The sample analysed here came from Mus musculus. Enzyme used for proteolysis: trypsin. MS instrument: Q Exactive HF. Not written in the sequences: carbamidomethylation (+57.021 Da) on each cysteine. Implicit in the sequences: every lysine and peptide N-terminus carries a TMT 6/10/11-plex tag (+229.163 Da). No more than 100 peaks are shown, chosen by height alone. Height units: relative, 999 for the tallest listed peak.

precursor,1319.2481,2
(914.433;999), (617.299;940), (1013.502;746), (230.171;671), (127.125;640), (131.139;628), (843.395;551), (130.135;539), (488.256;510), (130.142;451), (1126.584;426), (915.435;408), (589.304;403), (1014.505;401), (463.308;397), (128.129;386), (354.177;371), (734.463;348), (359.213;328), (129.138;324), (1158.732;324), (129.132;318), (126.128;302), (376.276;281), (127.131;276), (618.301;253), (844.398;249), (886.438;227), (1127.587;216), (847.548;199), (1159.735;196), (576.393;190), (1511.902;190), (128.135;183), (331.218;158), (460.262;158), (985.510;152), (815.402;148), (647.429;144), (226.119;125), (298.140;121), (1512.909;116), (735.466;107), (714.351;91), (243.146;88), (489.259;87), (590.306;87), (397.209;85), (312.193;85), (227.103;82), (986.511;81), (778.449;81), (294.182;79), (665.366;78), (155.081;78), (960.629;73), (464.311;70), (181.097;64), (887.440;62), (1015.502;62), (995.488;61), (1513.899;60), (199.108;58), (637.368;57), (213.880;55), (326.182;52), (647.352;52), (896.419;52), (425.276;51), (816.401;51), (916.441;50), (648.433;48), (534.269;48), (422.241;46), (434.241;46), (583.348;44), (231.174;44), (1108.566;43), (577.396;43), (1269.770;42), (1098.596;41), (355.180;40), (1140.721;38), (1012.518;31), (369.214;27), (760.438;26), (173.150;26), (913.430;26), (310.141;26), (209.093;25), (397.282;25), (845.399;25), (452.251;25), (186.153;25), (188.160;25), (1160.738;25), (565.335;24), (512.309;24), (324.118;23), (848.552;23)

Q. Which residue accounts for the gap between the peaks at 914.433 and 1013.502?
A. The interval measures 99.069 and matches valine (V), residue mass 99.068.

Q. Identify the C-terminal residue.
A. K, lysine.

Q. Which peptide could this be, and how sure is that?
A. EEEPEAVLPGAQPTLISAISK
Assignment confidence: high

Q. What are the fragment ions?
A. 376.276 y1, 463.308 y2, 576.393 y3, 647.429 y4, 734.463 y5, 847.548 y6, 960.629 y7, 1158.732 y9, 1511.902 y13, 359.213 b1, 488.256 b2, 617.299 b3, 714.351 b4, 843.395 b5, 914.433 b6, 1013.502 b7, 1126.584 b8, 1140.721 y9-H2O, 1269.770 y10-NH3, 896.419 b6-H2O, 995.488 b7-H2O, 1108.566 b8-H2O, 331.218 a1, 460.262 a2, 589.304 a3, 815.402 a5, 886.438 a6, 985.510 a7, 1098.596 a8, 155.081 internal PG, 181.097 internal PT-H2O, 199.108 internal PT, 209.093 internal EP-H2O, 226.119 internal QP, 227.103 internal EP, 294.182 internal PTL-H2O, 298.140 internal PEA, 312.193 internal PTL, 354.177 internal PGAQ, 397.209 internal PEAV, 425.276 internal PTLI, 512.309 internal PTLIS, 583.348 internal PTLISA, 230.171 whole tag, 126.128 reporter, 127.125 reporter, 127.131 reporter, 128.129 reporter, 128.135 reporter, 129.132 reporter, 129.138 reporter, 130.135 reporter, 130.142 reporter, 131.139 reporter, 231.174 whole tag M+1, 355.180 internal PGAQ M+1, 464.311 y2 M+1, 489.259 b2 M+1, 577.396 y3 M+1, 590.306 a3 M+1, 618.301 b3 M+1, 648.433 y4 M+1, 735.466 y5 M+1, 816.401 a5 M+1, 844.398 b5 M+1, 845.399 b5 M+2, 848.552 y6 M+1, 887.440 a6 M+1, 915.435 b6 M+1, 916.441 b6 M+2, 986.511 a7 M+1, 1014.505 b7 M+1, 1015.502 b7 M+2, 1127.587 b8 M+1, 1159.735 y9 M+1, 1160.738 y9 M+2, 1512.909 y13 M+1

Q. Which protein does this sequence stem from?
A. Fatty acid synthase (Fasn, P19096), residues 1851 to 1871.

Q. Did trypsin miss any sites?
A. No site was missed.

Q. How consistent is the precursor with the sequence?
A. Theoretical m/z = 1319.2412, thus error = +5.2 ppm.